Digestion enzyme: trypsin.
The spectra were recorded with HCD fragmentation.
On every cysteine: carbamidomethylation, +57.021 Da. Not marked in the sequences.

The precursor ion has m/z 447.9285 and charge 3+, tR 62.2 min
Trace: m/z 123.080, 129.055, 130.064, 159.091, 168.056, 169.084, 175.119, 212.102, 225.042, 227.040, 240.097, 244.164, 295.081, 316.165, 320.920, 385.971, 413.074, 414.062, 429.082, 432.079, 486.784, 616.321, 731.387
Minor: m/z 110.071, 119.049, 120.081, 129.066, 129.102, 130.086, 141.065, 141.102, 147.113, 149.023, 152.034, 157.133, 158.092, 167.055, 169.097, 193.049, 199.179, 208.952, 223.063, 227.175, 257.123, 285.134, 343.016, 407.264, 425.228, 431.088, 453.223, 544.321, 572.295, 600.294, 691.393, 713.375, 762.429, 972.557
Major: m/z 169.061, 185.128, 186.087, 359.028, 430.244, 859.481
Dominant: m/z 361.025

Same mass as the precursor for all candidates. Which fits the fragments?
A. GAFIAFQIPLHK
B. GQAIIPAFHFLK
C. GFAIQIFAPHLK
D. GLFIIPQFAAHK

B
Matched b and y fragment ions: 2 for A, 11 for B, 1 for C and 1 for D.

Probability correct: 99%
Peaks accounted for: 147.113 y1+ | 407.264 y3+ | 544.321 y4+ | 691.393 y5+ | 762.429 y6+ | 859.481 y7+ | 430.244 y7++ | 972.557 y8+ | 486.784 y8++ | 186.087 b2+ | 257.123 b3+ | 129.102 y1-H2O+ | 130.086 y1-NH3+ | 169.061 b2-NH3+ | 240.097 b3-NH3+ | 158.092 a2+ | 316.165 int PAF | 453.223 int PAFH | 600.294 int PAFHF | 713.375 int PAFHFL | 110.071 imm H | 120.081 imm F